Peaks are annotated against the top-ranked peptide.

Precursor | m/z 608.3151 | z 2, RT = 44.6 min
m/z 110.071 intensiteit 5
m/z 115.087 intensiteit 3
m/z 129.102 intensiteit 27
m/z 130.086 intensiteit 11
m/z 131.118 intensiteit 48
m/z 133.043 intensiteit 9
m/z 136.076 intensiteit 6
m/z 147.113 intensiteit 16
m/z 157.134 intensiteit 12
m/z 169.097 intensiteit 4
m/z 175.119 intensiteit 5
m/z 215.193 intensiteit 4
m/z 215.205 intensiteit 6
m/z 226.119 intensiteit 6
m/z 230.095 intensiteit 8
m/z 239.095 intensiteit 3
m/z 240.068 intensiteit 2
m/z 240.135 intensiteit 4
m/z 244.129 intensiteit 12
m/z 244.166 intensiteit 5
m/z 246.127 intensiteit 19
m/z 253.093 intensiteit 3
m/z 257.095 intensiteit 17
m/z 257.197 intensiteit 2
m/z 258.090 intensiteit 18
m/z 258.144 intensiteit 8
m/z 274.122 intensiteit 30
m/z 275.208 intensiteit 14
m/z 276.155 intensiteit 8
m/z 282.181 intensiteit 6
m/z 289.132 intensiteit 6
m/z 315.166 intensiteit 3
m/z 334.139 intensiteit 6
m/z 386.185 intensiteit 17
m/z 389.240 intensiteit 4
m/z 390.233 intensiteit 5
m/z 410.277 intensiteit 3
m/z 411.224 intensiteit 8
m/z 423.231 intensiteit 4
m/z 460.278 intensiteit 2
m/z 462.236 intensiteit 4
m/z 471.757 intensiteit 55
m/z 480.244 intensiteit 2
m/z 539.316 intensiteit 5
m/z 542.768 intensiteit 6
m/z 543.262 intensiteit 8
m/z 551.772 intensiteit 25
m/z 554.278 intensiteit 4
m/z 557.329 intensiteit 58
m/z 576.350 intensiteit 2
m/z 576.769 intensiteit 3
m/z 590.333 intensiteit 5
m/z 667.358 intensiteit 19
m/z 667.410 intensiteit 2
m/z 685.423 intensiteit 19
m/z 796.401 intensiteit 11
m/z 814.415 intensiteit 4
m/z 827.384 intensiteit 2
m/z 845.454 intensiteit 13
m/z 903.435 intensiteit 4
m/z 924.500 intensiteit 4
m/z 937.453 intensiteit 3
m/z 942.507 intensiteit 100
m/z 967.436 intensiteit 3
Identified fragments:
y(8)	942.507
y(5)	557.329
y(8)++	471.757
b(2)	274.122
y(1)-H2O	129.102
y(9)++	551.772
a(2)	246.127
PC(cam)KPAI internal	667.358
y(6)	685.423
C(cam)P internal	258.090
PC(cam)K internal	386.185
y(1)	147.113
y(7)	845.454
y(1)-NH3	130.086
immonium C(cam)	133.043
y(9)-NH3++	543.262
y(2)-H2O	258.144
C(cam)P-CO internal	230.095
PAIE internal	411.224
y(2)	276.155
C(cam)K internal	289.132
PAI internal	282.181
y(9)-H2O++	542.768
y(5)-H2O	539.316
PA internal	169.097
y(8)-H2O	924.500
y(7)++	423.231
y(3)	389.240
PC(cam)KPA internal	554.278
KPAI internal	410.277
b(7)	827.384
y(6)-H2O	667.410
y(4)	460.278
Peptide: IC(cam)PC(cam)KPAIEK (high, 99%)
Monoisotopic mass: 1214.6152 Da
Share of listed intensity explained: 72%
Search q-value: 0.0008
Precursor neutral mass: 1214.616 Da

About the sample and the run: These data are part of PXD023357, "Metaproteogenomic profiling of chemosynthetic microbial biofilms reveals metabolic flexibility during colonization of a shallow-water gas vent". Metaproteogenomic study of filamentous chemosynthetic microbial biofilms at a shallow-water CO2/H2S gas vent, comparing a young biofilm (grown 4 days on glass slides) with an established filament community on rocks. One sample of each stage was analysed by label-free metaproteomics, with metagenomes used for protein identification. Conditions of this sample: organism: microbial mat metagenome (Epsilon- and Gammaproteobacteria); material: filamentous microbial biofilm; setting: shallow-water marine gas vent, about 3 m depth; extract: total protein, Laemmli buffer and urea, in-gel trypsin digest; method: label-free nanoLC-MS/MS, C18, Q Exactive HF, data-dependent acquisition. The sample was digested using trypsin.